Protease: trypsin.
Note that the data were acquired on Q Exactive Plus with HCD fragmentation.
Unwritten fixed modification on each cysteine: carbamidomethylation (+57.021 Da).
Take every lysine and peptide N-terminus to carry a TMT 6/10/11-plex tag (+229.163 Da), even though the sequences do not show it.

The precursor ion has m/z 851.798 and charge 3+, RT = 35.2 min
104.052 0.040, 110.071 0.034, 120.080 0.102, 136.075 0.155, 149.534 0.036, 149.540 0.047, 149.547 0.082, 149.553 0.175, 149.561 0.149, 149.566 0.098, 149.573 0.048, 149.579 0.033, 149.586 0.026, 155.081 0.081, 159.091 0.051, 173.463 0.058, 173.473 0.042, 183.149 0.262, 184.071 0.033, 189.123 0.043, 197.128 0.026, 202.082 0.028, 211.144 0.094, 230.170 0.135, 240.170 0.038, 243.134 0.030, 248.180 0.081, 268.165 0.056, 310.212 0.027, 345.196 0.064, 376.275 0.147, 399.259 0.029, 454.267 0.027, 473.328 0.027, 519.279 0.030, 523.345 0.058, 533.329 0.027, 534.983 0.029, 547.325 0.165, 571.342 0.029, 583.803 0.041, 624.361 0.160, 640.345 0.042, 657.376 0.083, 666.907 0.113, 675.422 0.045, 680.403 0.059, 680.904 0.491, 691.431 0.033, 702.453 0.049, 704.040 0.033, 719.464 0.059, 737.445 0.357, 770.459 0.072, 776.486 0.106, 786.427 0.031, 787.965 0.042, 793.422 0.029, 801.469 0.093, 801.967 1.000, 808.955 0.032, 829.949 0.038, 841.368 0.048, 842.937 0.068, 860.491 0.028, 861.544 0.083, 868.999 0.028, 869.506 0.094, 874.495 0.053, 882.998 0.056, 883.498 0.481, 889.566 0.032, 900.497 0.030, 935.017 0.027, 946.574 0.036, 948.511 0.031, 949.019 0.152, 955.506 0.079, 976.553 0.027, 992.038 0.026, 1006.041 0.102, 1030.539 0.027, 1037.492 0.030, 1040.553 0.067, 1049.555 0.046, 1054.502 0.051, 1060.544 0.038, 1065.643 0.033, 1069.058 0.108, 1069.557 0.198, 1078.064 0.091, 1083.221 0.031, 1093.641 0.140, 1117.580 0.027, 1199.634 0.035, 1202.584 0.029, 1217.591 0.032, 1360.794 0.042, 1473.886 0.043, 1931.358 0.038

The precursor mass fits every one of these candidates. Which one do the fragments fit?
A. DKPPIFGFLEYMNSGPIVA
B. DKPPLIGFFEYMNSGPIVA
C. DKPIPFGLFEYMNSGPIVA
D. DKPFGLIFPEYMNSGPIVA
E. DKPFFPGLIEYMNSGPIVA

Best fit: E
A count of matched b and y ions gives 14 for A, 12 for B, 12 for C, 13 for D and 18 for E.

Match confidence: firm, 99%
Assigned peaks: [(189.123, "y2"), (399.259, "y4"), (345.196, "b1"), (702.453, "b2"), (946.574, "b4"), (1093.641, "b5"), (547.325, "b5^2"), (624.361, "b7^2"), (1360.794, "b8"), (680.904, "b8^2"), (1473.886, "b9"), (737.445, "b9^2"), (801.967, "b10^2"), (883.498, "b11^2"), (949.019, "b12^2"), (1006.041, "b13^2"), (1049.555, "b14^2"), (1078.064, "b15^2"), (874.495, "b11-H2O^2"), (1040.553, "b14-H2O^2"), (1069.058, "b15-H2O^2"), (1069.557, "b15-NH3^2"), (1117.580, "b16-H2O^2"), (1065.643, "a5"), (155.081, "int(PG)"), (183.149, "int(PI-CO)"), (184.071, "int(NS-H2O)"), (202.082, "int(NS)"), (211.144, "int(PI)"), (243.134, "int(IE)"), (268.165, "int(PGL)"), (310.212, "int(PIV)"), (519.279, "int(LIEY)"), (104.052, "imm(M)"), (120.080, "imm(F)"), (136.075, "imm(Y)"), (230.170, "tag ion")]